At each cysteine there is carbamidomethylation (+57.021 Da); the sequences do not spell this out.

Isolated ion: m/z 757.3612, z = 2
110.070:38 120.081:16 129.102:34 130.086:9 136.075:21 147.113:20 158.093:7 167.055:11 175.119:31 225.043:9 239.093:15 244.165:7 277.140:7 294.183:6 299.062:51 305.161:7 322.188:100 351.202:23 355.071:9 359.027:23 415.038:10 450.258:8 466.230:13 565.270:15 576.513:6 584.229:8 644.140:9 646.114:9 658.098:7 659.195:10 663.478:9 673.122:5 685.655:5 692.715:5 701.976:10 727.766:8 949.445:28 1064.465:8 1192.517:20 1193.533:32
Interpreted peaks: 175.119 [y1 +R], 322.188 [y2 +F], 565.270 [y5 +GAD], 1064.465 [y10], 450.258 [b4], 949.445 [b9], 1192.517 [b12 +GAD], 158.093 [y1-17], 305.161 [y2-17], 466.230 [b9-18^2], 129.102 [a2], 110.070 [imm(H)], 120.081 [imm(F)]
Best hit: VGHRPEGTDGADFR, good, 90%
PTMs: none
Molecular formula: C63H96N22O22
Precursor mass error: +0.6 ppm
Matched intensity: 49%
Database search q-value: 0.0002
Observed mass: 1512.708 Da
Order not shown by the fragments: V1-R4, P5-D9, G10-D12

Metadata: The sample was taken from Schistosoma mansoni. Conditions of this sample: material: male posterior third (back end); time: adult, 45 days after mouse infection; sex: male. Protease used: trypsin.